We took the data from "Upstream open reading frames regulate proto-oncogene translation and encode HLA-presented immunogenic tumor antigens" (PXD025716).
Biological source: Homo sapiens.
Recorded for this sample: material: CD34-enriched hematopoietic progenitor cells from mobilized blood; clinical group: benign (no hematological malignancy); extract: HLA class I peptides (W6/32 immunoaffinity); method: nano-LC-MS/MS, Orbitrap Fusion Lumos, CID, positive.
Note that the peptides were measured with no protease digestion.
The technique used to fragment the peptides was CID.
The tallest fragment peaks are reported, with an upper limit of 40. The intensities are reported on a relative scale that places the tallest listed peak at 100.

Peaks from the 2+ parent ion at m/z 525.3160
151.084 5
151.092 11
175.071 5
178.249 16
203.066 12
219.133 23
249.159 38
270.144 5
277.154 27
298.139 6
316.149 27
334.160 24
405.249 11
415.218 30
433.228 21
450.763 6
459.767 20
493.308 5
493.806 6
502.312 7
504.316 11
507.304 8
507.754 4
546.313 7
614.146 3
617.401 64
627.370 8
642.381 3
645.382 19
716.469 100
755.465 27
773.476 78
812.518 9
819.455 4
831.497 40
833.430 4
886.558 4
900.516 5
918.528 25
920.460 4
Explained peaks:
219.13,y2 +SL
334.16,y3 +D
433.23,y4 +V
546.31,y5 +L
645.38,y6 +V
773.48,y7 +K
886.56,y8 +L
277.15,b2 +YL
405.25,b3 +K
504.32,b4 +V
617.40,b5 +L
716.47,b6 +V
831.50,b7 +D
918.53,b8 +S
459.77,b8^2+
316.15,y3-18
415.22,y4-18
627.37,y6-18
755.47,y7-18
900.52,b8-18
450.76,b8-18^2+
249.16,a2
175.07,internal DS-28
203.07,internal DS
Proposed peptide: YLKVLVDSL (0.99)
Modified residues: none | Formula: C50H84N10O14 | Mass error: +0.6 ppm | Share of listed intensity explained: 87% | Protein: Nuclear pore complex protein Nup205 (NUP205, Q92621) | Organism: Homo sapiens | Order not fixed by the main ion series: none